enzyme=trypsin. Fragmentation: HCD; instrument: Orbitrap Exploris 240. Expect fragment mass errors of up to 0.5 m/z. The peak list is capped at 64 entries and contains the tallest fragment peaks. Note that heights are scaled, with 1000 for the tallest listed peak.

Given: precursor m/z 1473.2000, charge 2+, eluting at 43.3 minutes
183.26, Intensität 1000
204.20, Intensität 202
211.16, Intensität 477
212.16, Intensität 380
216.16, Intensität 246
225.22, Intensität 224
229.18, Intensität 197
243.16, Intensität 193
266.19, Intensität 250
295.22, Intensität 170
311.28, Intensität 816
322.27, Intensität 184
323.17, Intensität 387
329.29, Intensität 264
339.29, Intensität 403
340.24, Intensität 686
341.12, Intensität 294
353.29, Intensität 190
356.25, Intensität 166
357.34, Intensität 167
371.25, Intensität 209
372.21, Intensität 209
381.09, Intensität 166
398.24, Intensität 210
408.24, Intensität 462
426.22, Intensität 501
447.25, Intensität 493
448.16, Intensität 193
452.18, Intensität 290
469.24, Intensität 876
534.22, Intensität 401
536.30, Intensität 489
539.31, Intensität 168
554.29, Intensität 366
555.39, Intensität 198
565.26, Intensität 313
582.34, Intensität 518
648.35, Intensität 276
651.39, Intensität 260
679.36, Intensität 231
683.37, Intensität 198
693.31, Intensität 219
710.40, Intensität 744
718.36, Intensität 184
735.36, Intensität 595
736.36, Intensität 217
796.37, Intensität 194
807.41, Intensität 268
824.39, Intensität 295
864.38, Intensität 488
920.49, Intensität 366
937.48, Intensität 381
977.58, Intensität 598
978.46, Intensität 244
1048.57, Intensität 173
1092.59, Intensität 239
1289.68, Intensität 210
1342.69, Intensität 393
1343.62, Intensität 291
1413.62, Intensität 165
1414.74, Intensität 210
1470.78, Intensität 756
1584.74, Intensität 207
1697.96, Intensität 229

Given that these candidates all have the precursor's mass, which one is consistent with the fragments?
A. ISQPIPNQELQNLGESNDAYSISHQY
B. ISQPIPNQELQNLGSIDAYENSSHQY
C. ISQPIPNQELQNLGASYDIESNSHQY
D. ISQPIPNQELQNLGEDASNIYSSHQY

ISQPIPNQELQNLGASYDIESNSHQY, candidate C. Ion matches (b and y): 9 for A, 10 for B, 14 for C and 9 for D.

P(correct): 0.99
Interpreted peaks:
| m/z | ion |
|---|---|
| 447.25 | y3 |
| 534.22 | y4 |
| 648.35 | y5 |
| 735.36 | y6 |
| 864.38 | y7 |
| 977.58 | y8 |
| 1092.59 | y9 |
| 1342.69 | y11 |
| 1413.62 | y12 |
| 1470.78 | y13 |
| 1697.96 | y15 |
| 329.29 | b3 |
| 426.22 | b4 |
| 539.31 | b5 |
| 718.36 | y6-NH3 |
| 183.26 | b2-H2O |
| 311.28 | b3-H2O |
| 408.24 | b4-H2O |
| 398.24 | a4 |
| 448.16 | y3 isotope |
| 736.36 | y6 isotope |
| 978.46 | y8 isotope |
| 1343.62 | y11 isotope |